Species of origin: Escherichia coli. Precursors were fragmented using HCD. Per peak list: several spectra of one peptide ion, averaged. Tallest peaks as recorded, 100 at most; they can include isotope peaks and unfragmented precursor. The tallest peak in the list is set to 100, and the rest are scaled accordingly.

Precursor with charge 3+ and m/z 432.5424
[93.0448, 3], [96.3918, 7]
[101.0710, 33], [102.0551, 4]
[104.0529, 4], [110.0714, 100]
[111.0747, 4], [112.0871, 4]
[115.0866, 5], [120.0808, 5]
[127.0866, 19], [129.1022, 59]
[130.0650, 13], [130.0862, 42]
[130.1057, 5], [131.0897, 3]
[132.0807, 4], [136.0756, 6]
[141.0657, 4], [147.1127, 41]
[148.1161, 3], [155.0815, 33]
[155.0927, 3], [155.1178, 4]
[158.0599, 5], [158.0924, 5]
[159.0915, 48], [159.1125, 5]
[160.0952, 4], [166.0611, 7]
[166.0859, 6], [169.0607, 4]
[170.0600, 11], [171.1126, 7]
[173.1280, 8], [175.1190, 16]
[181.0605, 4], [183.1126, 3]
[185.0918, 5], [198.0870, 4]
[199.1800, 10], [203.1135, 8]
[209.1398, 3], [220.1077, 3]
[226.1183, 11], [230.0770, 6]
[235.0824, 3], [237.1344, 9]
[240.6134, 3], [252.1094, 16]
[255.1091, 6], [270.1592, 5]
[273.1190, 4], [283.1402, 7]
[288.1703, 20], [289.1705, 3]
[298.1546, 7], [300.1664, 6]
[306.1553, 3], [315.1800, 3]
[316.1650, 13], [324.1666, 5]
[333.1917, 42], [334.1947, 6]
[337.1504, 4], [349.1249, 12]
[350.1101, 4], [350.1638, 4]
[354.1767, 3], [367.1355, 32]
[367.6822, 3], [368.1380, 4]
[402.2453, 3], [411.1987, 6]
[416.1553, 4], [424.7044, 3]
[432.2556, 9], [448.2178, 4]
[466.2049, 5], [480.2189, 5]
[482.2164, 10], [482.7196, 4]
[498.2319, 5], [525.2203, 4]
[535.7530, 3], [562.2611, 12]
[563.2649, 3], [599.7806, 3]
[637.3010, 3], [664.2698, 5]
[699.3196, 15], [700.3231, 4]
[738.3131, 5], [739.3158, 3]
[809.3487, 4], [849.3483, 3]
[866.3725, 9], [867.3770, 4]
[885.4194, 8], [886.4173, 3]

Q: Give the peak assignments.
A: 101.0710 [immonium Q]; 110.0714 [immonium H]; 111.0747 [immonium H+i]; 127.0866 [a2]; 129.1022 [y1-H2O]; 130.0862 [y1-NH3]; 130.1057 [y1-H2O+i]; 131.0897 [y1-NH3+i]; 147.1127 [y1]; 148.1161 [y1+i]; 155.0815 [b2]; 159.0915 [immonium W]; 160.0952 [immonium W+i]; 209.1398 [int. VH-CO]; 226.1183 [b3]; 230.0770 [int. ND]; 237.1344 [int. VH]; 252.1094 [int. HN]; 273.1190 [y4-NH3²⁺]; 283.1402 [b4]; 306.1553 [int. SVH-H2O]; 315.1800 [y2-H2O]; 316.1650 [y2-NH3]; 324.1666 [int. SVH]; 333.1917 [y2]; 334.1947 [y2+i]; 350.1638 [y5²⁺]; 367.1355 [int. HND]; 367.6822 [b8²⁺]; 368.1380 [int. HND+i]; 411.1987 [b5]; 416.1553 [int. NDW]; 424.7044 [b9²⁺]; 448.2178 [y3]; 466.2049 [int. VHND]; 480.2189 [b6-H2O]; 482.2164 [b10²⁺]; 482.7196 [b10²⁺+i]; 498.2319 [b6]; 535.7530 [y9²⁺]; 562.2611 [y4]; 563.2649 [y4+i]; 599.7806 [y11²⁺]; 699.3196 [y5]; 700.3231 [y5+i]; 885.4194 [y7]; 886.4173 [y7+i]

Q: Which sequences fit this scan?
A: PGAGQSVHNDWK
Reliability: 99%

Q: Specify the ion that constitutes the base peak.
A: Assignment for m/z 110.0714: immonium H, i.e. the immonium ion of histidine.

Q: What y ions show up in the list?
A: y1, y2, y3, y4, y5, y7, y9 and y11.